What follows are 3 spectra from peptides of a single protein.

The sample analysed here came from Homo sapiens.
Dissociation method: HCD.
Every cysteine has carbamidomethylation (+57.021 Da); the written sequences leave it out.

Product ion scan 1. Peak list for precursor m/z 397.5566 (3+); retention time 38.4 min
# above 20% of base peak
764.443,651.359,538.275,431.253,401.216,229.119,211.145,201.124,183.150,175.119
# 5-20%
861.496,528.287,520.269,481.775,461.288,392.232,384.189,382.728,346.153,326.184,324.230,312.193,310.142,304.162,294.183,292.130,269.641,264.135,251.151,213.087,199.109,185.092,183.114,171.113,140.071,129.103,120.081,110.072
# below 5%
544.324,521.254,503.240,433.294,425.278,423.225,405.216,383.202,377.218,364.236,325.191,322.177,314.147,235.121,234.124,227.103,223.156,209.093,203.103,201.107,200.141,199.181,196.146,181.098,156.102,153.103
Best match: VETPLLHPER - 99%
Explained peaks:
y1	175.119
y2	304.162
y3	401.216
y4	538.275
y4 2+	269.641
y5	651.359
y5 2+	326.184
y6	764.443
y6 2+	382.728
y7	861.496
y7 2+	431.253
y8 2+	481.775
b2	229.119
y3-H2O	383.202
y3-NH3	384.189
y4-H2O	520.269
a2	201.124
internal TP-CO	171.113
internal TP-H2O	181.098
internal PL-CO	183.150
internal TP	199.109
internal PE-H2O	209.093
internal PL	211.145
internal LH-CO	223.156
internal PE	227.103
internal HP	235.121
internal LH	251.151
internal TPL-H2O	294.183
internal TPL	312.193
internal PLL	324.230
internal LLH	364.236
internal TPLL	425.278
internal PLLH	461.288
imm(H)	110.072

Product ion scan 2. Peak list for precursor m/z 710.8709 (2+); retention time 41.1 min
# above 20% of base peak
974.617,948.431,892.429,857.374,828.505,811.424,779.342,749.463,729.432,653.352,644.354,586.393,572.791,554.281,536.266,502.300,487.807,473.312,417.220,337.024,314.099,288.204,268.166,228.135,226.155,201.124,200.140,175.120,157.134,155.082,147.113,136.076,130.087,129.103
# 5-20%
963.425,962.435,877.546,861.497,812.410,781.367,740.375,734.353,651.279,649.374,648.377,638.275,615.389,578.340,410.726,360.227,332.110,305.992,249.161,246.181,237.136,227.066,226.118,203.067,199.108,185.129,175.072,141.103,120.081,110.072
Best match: DSEDPKYIINVK - 99%
Explained peaks:
y1	147.113
y2	246.181
y3	360.227
y4	473.312
y5	586.393
y6	749.463
y7	877.546
y8	974.617
y8 2+	487.807
y11 2+	653.352
b2	203.067
b3	332.110
b8	948.431
y1-H2O	129.103
y1-NH3	130.087
y11-H2O 2+	644.354
b3-H2O	314.099
a2	175.072
internal PKYI	502.300
internal PKYII	615.389
internal PKYIIN	729.432
imm(Y)	136.076

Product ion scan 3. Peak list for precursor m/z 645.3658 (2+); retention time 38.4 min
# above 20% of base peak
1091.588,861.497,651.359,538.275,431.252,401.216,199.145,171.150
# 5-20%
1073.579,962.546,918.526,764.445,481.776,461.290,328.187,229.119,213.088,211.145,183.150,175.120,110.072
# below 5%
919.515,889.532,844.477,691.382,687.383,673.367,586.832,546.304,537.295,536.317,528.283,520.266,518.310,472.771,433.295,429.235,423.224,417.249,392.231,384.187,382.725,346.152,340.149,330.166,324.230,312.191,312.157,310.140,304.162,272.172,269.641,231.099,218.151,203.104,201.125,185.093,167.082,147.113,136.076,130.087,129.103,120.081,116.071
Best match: VVETPLLHPER - 99%
Explained peaks:
y1	175.120
y2	304.162
y3	401.216
y4	538.275
y5	651.359
y6	764.445
y6 2+	382.725
y7	861.497
y7 2+	431.252
y8	962.546
y8 2+	481.776
y9	1091.588
b2	199.145
b3	328.187
b4	429.235
y3-NH3	384.187
y4-H2O	520.266
y7-NH3	844.477
y8-H2O 2+	472.771
y9-H2O	1073.579
y9-H2O 2+	537.295
y10-H2O 2+	586.832
a2	171.150
internal PL-CO	183.150
internal VE-CO	201.125
internal ET-CO	203.104
internal PL	211.145
internal ET-H2O	213.088
internal VE	229.119
internal ET	231.099
internal VET-H2O	312.157
internal TPL	312.191
internal PLL	324.230
internal VET	330.166
internal PLLH	461.290
internal PLLHPE	687.383
imm(H)	110.072

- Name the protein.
  26S proteasome regulatory subunit 7 (PSMC2, P35998).

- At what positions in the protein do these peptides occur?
  DSEDPKYIINVK (105-116), VVETPLLHPER (190-200), VETPLLHPER (191-200).

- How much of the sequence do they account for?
  23 of 433 residues; coverage 5%.